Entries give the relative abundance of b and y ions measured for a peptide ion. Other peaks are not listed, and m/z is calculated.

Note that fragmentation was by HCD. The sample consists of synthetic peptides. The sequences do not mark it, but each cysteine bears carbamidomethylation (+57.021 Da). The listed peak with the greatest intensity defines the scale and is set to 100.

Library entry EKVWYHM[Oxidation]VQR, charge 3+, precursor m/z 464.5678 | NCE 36
175.119 <67> y1
303.178 <37> y2
343.674 <94> y5++
357.213 <17> b3
402.246 <100> y3
422.211 <3> b6++
425.205 <46> y6++
518.245 <29> y7++
549.281 <67> y4
567.779 <12> y8++
686.340 <67> y5
849.404 <47> y6
1035.483 <4> y7

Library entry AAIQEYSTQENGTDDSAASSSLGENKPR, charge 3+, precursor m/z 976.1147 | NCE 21
143.081 <2> b2
175.119 <1> y1
256.166 <15> b3
272.172 <3> y2
350.690 <1> y6++
384.224 <18> b4
450.749 <2> y8++
494.265 <4> y9++
513.267 <38> b5
537.781 <8> y10++
573.299 <5> y11++
608.818 <1> y12++
652.334 <5> y13++
676.330 <31> b6
700.374 <5> y6
709.847 <3> y14++
763.362 <12> b7
767.361 <5> y15++
813.458 <1> y7
817.884 <4> y16++
846.395 <24> y17++
864.410 <5> b8
900.490 <1> y8
903.417 <38> y18++
967.938 <61> y19++
987.522 <1> y9
992.468 <11> b9
1031.967 <32> y20++
1082.491 <49> y21++
1121.511 <8> b10
1126.007 <100> y22++
1145.591 <2> y11
1207.539 <81> y23++
1216.628 <1> y12
1235.554 <3> b11
1272.060 <55> y24++
1292.575 <1> b12
1303.660 <1> y13
1328.086 <8> b26++
1336.089 <26> y25++
1392.631 <1> y26++
1393.623 <2> b13
1418.687 <1> y14
1623.677 <1> b15

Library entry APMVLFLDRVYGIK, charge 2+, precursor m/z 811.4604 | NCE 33
147.113 <31> y1
169.097 <37> b2
260.197 <8> y2
300.138 <54> b3
317.218 <21> y3
399.206 <48> b4
480.282 <17> y4
512.290 <17> b5
522.289 <6> b9++
555.819 <3> y9++
571.823 <2> b10++
579.350 <3> y5
612.361 <8> y10++
659.359 <7> b6
661.895 <16> y11++
681.866 <4> b12++
727.415 <11> y12++
735.451 <33> y6
772.443 <2> b7
775.942 <46> y13++
850.478 <25> y7
887.470 <4> b8
963.562 <41> y8
1043.571 <10> b9
1110.631 <96> y9
1142.639 <9> b10
1223.715 <100> y10
1305.702 <16> b11
1322.783 <34> y11
1362.724 <23> b12
1453.824 <24> y12
1475.808 <14> b13
1550.876 <2> y13

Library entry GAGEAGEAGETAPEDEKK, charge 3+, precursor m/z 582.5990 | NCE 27
129.066 <20> b2
147.113 <4> y1
186.087 <7> b3
275.208 <3> y2
315.130 <13> b4
373.190 <15> y6++
386.167 <6> b5
459.232 <3> y8++
552.264 <9> y10++
587.783 <13> y11++
652.304 <9> y12++
680.815 <52> y13++
716.334 <100> y14++
745.373 <29> y6
780.855 <9> y15++
800.342 <8> b17++
809.366 <80> y16++
816.410 <5> y7
917.457 <6> y8
1103.521 <4> y10

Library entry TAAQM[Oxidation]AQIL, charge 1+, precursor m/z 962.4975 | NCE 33
132.102 <11> y1
173.092 <68> b2
244.129 <42> b3
245.186 <6> y2
372.188 <100> b4
373.245 <6> y3
519.223 <86> b5
590.260 <78> b6
591.317 <5> y5
718.319 <58> b7
719.376 <5> y6
831.403 <18> b8

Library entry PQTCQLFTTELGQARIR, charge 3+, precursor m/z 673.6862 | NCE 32
175.119 <23> y1
226.119 <50> b2
288.203 <8> y2
327.166 <9> b3
407.256 <7> y7++
522.301 <4> y9++
572.825 <9> y10++
646.359 <28> y11++
702.902 <21> y12++
728.340 <4> b6
766.931 <14> y13++
846.946 <31> y14++
897.470 <100> y15++
961.499 <35> y16++

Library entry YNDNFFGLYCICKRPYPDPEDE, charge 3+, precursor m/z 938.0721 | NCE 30
148.060 <11> y1
263.087 <21> y2
278.114 <38> b2
393.140 <21> b3
489.183 <100> y4
507.183 <9> b4
604.210 <4> y5
654.252 <11> b5
701.262 <23> y6
839.864 <10> y13++
848.368 <3> b13++
921.395 <12> y14++
961.379 <12> y8
977.937 <4> y15++
1006.448 <42> y16++
1079.982 <35> y17++
1117.480 <14> y9
1153.516 <13> y18++
1162.517 <3> b18++
1210.538 <6> y19++
1211.043 <11> b19++
1245.575 <8> y10
1268.051 <8> y20++
1325.073 <3> y21++
1405.605 <13> y11
1407.604 <4> b11
1518.689 <7> y12
1678.720 <9> y13
1695.729 <3> b13
1841.783 <4> y14